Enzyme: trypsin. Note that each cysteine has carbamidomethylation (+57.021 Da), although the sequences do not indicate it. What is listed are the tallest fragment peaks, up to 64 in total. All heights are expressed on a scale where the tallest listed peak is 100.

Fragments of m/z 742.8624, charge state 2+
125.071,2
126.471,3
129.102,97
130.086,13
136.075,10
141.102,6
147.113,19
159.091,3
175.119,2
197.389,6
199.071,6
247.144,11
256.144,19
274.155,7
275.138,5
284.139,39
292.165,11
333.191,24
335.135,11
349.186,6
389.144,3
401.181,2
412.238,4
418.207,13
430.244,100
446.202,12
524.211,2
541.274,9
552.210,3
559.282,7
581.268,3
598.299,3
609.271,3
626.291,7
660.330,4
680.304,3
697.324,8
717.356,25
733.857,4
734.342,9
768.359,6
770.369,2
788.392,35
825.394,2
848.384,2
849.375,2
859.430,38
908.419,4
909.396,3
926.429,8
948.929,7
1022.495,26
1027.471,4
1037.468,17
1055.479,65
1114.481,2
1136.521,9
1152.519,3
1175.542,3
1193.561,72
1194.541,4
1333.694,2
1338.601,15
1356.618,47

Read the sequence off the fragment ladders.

A neutral mass of 1483.710 Da follows from the precursor at m/z 742.8624 with charge 2+.

Take water plus a proton (19.018) as the start and read the y series from the C-terminus:
y1 147.113: +128.095 = K
y2 333.191: +186.078 = W
y3 430.244: +97.053 = P
y4 559.282: +129.038 = E
y5 660.330: +101.048 = T
y6 717.356: +57.026 = G
y7 788.392: +71.036 = A
y8 859.430: +71.038 = A
y9 1022.495: +163.065 = Y
y10 1136.521: +114.026 = N
y11 1193.561: +57.040 = G
y12 1356.618: +163.057 = Y
Delta mass, final y ion to intact peptide (MH+): 128.10 = K

b ladder (N-terminus first), start = proton (1.007):
b2 292.165: +291.158 = a gap consistent with K + Y
b3 349.186: +57.021 = G
b5 626.291: +277.105 = a gap consistent with N + Y
b6 697.324: +71.033 = A
b7 768.359: +71.035 = A
b8 825.394: +57.035 = G
b9 926.429: +101.035 = T
b10 1055.479: +129.050 = E
b11 1152.519: +97.040 = P
b12 1338.601: +186.082 = W
Interval from the last b ion to the full peptide (MH+ less H2O): 128.11 = K

KYGNYAAGTEPWK matches; calculated mass 1483.710 Da.

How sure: 99%
Fragment matches:
y1-18 129.102
y1-17 130.086
Y immonium 136.075
y1 147.113
W immonium 159.091
internal PW-28 256.144
b2-18 274.155
b2-17 275.138
internal PW 284.139
b2 292.165
y2 333.191
internal YGN 335.135
b3 349.186
y3 430.244
b4-17 446.202
y4-18 541.274
y4 559.282
a5 598.299
b5-17 609.271
b5 626.291
y5 660.330
b6-17 680.304
b6 697.324
y6 717.356
p-18^2 733.857
p-17^2 734.342
b7 768.359
y7-18 770.369
y7 788.392
b8 825.394
y8 859.430
b9-18 908.419
b9-17 909.396
b9 926.429
y9 1022.495
b10-18 1037.468
b10 1055.479
y10 1136.521
b11 1152.519
y11-18 1175.542
y11 1193.561
b12 1338.601
y12 1356.618